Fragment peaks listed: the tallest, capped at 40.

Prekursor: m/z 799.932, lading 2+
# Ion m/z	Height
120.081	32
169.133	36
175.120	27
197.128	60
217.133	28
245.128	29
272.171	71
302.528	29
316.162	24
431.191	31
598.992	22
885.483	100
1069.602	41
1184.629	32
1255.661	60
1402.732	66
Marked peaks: {"y1 +R": 175.120, "y2 +P": 272.171, "y8": 885.483, "y10 +AL": 1069.602, "y11 +D": 1184.629, "y12 +A": 1255.661, "y13 +F": 1402.732, "b2 +VP": 197.128, "a2": 169.133, "internal PF-CO": 217.133, "internal PF": 245.128, "internal PFAD": 431.191, "imm(F)": 120.081}
Candidate: VPFADALGELNTVPR
Confidence in the match: very high
Modifications: none; Molecular formula: C72H115N19O22; Cleavages seen: 7 of 14; From protein: 6-phosphofructokinase (NMQ05_10515, A0ACD4B289); Measured neutral mass: 1597.849 Da; Stretches of unproven order: V1-P2, A6-L7, G8-V13

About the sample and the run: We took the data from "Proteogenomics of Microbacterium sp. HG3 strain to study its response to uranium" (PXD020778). Biological source: Microbacterium sp. Recorded for this sample: strain: HG3. The protease used was trypsin. MS used: Q Exactive HF.